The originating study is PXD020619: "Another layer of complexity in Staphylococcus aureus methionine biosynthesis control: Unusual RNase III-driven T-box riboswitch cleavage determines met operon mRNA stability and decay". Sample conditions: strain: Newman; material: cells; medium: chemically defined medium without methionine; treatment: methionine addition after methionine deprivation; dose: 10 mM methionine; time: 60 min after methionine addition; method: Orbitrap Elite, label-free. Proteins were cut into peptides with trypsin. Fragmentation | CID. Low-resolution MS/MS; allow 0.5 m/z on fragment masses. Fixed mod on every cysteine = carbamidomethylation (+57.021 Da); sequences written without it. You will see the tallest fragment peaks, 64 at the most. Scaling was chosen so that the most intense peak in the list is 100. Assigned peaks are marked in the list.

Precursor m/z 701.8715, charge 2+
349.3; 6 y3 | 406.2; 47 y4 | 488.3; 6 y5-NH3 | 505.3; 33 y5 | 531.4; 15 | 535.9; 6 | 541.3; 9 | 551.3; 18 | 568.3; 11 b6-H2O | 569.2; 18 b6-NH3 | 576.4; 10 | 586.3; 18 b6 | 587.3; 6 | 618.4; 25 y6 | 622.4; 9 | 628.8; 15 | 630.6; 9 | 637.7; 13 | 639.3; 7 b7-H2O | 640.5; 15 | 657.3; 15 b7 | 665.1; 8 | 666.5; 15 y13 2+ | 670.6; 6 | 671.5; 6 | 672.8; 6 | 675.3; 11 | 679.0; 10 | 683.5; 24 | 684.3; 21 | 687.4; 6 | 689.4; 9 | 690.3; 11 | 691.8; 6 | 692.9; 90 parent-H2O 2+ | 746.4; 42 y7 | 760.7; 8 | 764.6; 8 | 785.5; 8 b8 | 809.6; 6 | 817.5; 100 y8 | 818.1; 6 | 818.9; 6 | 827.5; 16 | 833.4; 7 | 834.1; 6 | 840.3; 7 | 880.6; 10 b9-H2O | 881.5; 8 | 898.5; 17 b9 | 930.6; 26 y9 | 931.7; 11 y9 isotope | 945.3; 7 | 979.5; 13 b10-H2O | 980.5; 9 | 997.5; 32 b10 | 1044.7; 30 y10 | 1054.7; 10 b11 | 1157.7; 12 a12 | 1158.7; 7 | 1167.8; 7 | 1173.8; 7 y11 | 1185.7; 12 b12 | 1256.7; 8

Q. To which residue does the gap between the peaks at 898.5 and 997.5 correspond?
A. That is a gap of 99.0, so it matches valine (V) (residue mass 99.1).

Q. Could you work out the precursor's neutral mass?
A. The expression (m/z − 1.00728) × 2 evaluates to 1401.728 Da.

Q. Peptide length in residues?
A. Its length is 14 residues.

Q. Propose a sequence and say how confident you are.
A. AGTENLAQIVGMAK
Certainty: 99%

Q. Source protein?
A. cysteine desulfurase (NWMN_1524, A0A0H3KD37), residues 234 to 247.